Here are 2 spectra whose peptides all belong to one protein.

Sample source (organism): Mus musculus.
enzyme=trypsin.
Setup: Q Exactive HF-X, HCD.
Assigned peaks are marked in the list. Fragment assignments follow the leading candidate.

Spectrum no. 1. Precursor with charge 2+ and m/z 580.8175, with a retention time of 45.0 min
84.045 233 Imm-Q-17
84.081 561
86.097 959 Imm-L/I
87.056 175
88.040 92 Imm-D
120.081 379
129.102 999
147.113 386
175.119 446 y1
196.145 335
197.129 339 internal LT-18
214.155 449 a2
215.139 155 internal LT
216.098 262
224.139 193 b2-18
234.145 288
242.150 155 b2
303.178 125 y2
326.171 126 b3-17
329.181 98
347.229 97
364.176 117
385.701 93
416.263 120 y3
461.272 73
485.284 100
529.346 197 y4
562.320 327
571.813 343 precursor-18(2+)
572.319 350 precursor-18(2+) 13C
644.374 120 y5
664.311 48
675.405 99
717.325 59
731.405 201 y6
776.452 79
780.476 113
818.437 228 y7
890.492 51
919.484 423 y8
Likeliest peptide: QLTSSDLLQR
Confidence in the match: almost certain, 99%

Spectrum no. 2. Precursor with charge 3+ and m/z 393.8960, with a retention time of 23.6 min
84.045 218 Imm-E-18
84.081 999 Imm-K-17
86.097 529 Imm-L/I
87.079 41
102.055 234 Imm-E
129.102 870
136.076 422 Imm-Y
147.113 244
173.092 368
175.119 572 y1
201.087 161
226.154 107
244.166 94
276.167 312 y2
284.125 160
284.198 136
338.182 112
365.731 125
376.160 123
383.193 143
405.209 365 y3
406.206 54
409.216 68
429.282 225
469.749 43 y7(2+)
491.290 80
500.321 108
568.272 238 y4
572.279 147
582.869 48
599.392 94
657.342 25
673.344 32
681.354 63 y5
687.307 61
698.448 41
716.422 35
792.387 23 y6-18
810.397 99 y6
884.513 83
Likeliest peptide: KIKELYETR
Confidence in the match: almost certain, 99%

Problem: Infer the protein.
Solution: E3 SUMO-protein ligase PIAS4 (Pias4, Q9JM05).

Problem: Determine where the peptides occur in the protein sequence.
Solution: KIKELYETR (57-65), QLTSSDLLQR (271-280).

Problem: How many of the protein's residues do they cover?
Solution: That is 19 of 507 residues, so 4%.